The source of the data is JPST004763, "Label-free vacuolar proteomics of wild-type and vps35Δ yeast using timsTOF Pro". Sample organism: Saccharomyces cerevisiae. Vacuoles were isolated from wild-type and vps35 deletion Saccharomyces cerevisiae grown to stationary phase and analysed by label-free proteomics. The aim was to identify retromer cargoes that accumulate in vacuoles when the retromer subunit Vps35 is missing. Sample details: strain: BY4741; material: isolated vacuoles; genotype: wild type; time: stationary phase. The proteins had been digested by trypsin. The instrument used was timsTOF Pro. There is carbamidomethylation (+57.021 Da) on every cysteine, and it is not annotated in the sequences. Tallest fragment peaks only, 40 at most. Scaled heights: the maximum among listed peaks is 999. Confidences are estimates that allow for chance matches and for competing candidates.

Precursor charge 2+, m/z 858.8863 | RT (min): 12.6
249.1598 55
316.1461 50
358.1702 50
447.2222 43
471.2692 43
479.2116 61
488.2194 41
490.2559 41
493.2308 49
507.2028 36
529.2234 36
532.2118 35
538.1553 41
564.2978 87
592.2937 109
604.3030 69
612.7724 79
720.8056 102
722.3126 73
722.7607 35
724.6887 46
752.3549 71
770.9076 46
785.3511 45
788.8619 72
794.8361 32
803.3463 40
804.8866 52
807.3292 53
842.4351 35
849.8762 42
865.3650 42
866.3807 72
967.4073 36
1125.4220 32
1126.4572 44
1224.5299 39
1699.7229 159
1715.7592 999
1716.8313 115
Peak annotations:
  490.2559 y4
  604.3030 y5 +N
  1224.5299 y10
  612.7724 y10 2+
  720.8056 y12 2+ +SE
  493.2308 b4
  592.2937 b5 +V
  249.1598 a2
  564.2978 a5
  849.8762 p-H2O 2+
Best hit: LYSEVEMNM(ox)NSVER
How sure: uncertain
Close rivals: LYSEVEM(ox)NMNSVER - outside chance
Positional isomers that this scan does not fully resolve.
Protein match: ATP-dependent bile acid permease (YBT1, P32386); Neutral mass: 1715.758 Da